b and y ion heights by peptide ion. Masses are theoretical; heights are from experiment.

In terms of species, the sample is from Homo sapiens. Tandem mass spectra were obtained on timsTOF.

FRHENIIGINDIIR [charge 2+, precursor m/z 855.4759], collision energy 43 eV
moz=401.2871 | int=64 | id=y3; moz=516.3140 | int=68 | id=y4; moz=570.2783 | int=40 | id=b4; moz=630.3569 | int=54 | id=y5; moz=743.4410 | int=10 | id=y6;
moz=797.4053 | int=53 | id=b6; moz=800.4625 | int=50 | id=y7; moz=910.4894 | int=68 | id=b7; moz=913.5466 | int=100 | id=y8; moz=1026.6306 | int=22 | id=y9;
moz=1140.6736 | int=22 | id=y10; moz=1309.6648 | int=59 | id=b11; moz=1406.7750 | int=57 | id=y12

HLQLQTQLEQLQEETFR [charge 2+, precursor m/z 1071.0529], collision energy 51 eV
moz=251.1503 | int=57 | id=b2; moz=322.1874 | int=65 | id=y2; moz=379.2088 | int=100 | id=b3; moz=492.2929 | int=60 | id=b4; moz=620.3515 | int=69 | id=b5;
moz=681.3203 | int=23 | id=y5; moz=721.3992 | int=62 | id=b6; moz=809.3788 | int=32 | id=y6; moz=849.4577 | int=10 | id=b7; moz=922.4629 | int=11 | id=y7;
moz=1050.5215 | int=15 | id=y8; moz=1219.6429 | int=47 | id=b10; moz=1292.6481 | int=10 | id=y10; moz=1420.7067 | int=38 | id=y11; moz=1521.7544 | int=15 | id=y12

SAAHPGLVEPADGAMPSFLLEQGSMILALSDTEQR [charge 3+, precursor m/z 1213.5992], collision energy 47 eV
moz=303.1775 | int=69 | id=y2; moz=367.1725 | int=63 | id=b4; moz=533.2678 | int=50 | id=y4; moz=637.3122 | int=100 | id=b14^2+; moz=648.2947 | int=57 | id=y5;
moz=735.3268 | int=77 | id=y6; moz=848.4108 | int=83 | id=y7; moz=919.4479 | int=79 | id=y8; moz=981.4931 | int=51 | id=b20^2+; moz=1032.5320 | int=22 | id=y9;
moz=1118.0699 | int=53 | id=y20^2+; moz=1145.6161 | int=47 | id=y10; moz=1182.0704 | int=43 | id=b24^2+; moz=1247.5907 | int=37 | id=b25^2+; moz=1276.6566 | int=63 | id=y11;
moz=1396.1934 | int=81 | id=b28^2+; moz=1404.6576 | int=32 | id=b15

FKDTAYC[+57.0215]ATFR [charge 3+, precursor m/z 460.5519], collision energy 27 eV
moz=322.1874 | int=39 | id=y2; moz=327.6550 | int=48 | id=y5^2+; moz=391.1976 | int=67 | id=b3; moz=423.2350 | int=31 | id=y3; moz=492.2453 | int=34 | id=b4;
moz=494.2722 | int=100 | id=y4; moz=563.2824 | int=15 | id=b5; moz=654.3028 | int=25 | id=y5; moz=726.3457 | int=20 | id=b6; moz=817.3661 | int=34 | id=y6;
moz=886.3763 | int=12 | id=b7

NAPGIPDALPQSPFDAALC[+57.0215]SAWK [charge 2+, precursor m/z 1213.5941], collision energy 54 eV
moz=453.2456 | int=94 | id=b5; moz=550.2984 | int=56 | id=b6; moz=651.2919 | int=52 | id=y5; moz=736.3624 | int=47 | id=b8; moz=835.4131 | int=39 | id=y7;
moz=849.4465 | int=71 | id=b9; moz=1021.4772 | int=71 | id=y9; moz=1074.5579 | int=100 | id=b11; moz=1161.5898 | int=89 | id=b12; moz=1577.7417 | int=100 | id=y14

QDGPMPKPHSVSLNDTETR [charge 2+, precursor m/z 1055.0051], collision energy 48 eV
moz=506.2569 | int=51 | id=y4; moz=626.2603 | int=100 | id=b6; moz=754.3552 | int=57 | id=b7; moz=1075.4989 | int=51 | id=b10; moz=1121.5433 | int=11 | id=y10;
moz=1261.5994 | int=25 | id=b12; moz=1355.6550 | int=23 | id=y12

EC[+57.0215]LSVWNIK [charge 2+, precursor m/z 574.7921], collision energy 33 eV
moz=290.0805 | int=61 | id=b2; moz=374.2398 | int=20 | id=y3; moz=403.1646 | int=28 | id=b3; moz=490.1966 | int=19 | id=b4; moz=560.3191 | int=39 | id=y4;
moz=659.3875 | int=49 | id=y5; moz=746.4196 | int=100 | id=y6; moz=775.3444 | int=15 | id=b6; moz=859.5036 | int=15 | id=y7; moz=1019.5342 | int=9 | id=y8

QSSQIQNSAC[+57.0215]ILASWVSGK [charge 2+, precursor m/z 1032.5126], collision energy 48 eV
moz=291.1663 | int=39 | id=y3; moz=431.1885 | int=74 | id=b4; moz=544.2725 | int=67 | id=b5; moz=576.3140 | int=51 | id=y5; moz=663.3461 | int=60 | id=y6;
moz=672.3311 | int=54 | id=b6; moz=734.3832 | int=88 | id=y7; moz=847.4672 | int=83 | id=y8; moz=873.4061 | int=71 | id=b8; moz=960.5513 | int=63 | id=y9;
moz=1217.5579 | int=10 | id=b11; moz=1278.6511 | int=100 | id=y12; moz=1401.6791 | int=49 | id=b13

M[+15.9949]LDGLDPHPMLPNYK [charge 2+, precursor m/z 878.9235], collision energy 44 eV
moz=310.1761 | int=18 | id=y2; moz=376.1537 | int=25 | id=b3; moz=424.2191 | int=30 | id=y3; moz=433.1751 | int=35 | id=b4; moz=521.2719 | int=100 | id=y4;
moz=546.2592 | int=23 | id=b5; moz=661.2861 | int=42 | id=b6; moz=758.3389 | int=24 | id=b7; moz=862.4492 | int=43 | id=y7; moz=895.3978 | int=38 | id=b8;
moz=1096.5608 | int=31 | id=y9; moz=1211.5878 | int=13 | id=y10; moz=1236.5752 | int=15 | id=b11

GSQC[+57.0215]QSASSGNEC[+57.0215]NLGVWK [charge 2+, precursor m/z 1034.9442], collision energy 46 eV
moz=333.1921 | int=54 | id=y2; moz=433.1500 | int=45 | id=b4; moz=489.2820 | int=86 | id=y4; moz=561.2086 | int=43 | id=b5; moz=602.3661 | int=67 | id=y5;
moz=648.2406 | int=19 | id=b6; moz=716.4090 | int=85 | id=y6; moz=719.2777 | int=99 | id=b7; moz=876.4396 | int=12 | id=y7; moz=893.3418 | int=52 | id=b9;
moz=1064.4061 | int=19 | id=b11; moz=1176.5466 | int=65 | id=y10; moz=1263.5786 | int=66 | id=y11; moz=1350.6107 | int=100 | id=y12; moz=1421.6478 | int=20 | id=y13;
moz=1508.6798 | int=46 | id=y14; moz=1637.6278 | int=67 | id=b16

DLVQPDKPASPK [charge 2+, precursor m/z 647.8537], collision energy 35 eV
moz=229.1183 | int=72 | id=b2; moz=244.1656 | int=11 | id=y2; moz=328.1867 | int=28 | id=b3; moz=331.1976 | int=27 | id=y3; moz=456.2453 | int=19 | id=b4;
moz=499.2875 | int=84 | id=y5; moz=627.3824 | int=56 | id=y6; moz=668.3250 | int=14 | id=b6; moz=742.4094 | int=19 | id=y7; moz=796.4199 | int=36 | id=b7;
moz=839.4622 | int=100 | id=y8; moz=967.5208 | int=24 | id=y9; moz=1066.5891 | int=30 | id=y10